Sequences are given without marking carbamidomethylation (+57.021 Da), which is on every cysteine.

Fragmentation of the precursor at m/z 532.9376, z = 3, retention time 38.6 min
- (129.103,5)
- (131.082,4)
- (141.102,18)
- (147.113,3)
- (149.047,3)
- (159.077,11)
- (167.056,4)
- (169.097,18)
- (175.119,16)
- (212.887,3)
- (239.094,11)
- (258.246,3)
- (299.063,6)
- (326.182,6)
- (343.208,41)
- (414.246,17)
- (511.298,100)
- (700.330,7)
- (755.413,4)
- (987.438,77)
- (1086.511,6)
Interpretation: TGELREEGDVPAPAR
Certainty: strong
Calculated mass: 1595.7903 Da; Precursor error: +0.4 ppm; Explained intensity: 86%; Observed mass: 1595.791 Da; Stretches of unproven order: T1-G2, E3-D9, P13-A14
Peak identities:
a2	131.082
int. PA-CO	141.102
b2	159.077
int. PA	169.097
y1	175.119
y3-NH3	326.182
y3	343.208
y4	414.246
y5	511.298
b9	987.438
b10	1086.511

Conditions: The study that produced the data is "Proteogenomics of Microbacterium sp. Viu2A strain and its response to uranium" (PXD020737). Species sampled: Microbacterium sp. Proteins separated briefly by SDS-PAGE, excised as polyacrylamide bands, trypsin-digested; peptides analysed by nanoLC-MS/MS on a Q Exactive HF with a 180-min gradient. The sample: strain: Viu2A. Proteins were cut into peptides with trypsin. The mass spectrometer was Q Exactive HF.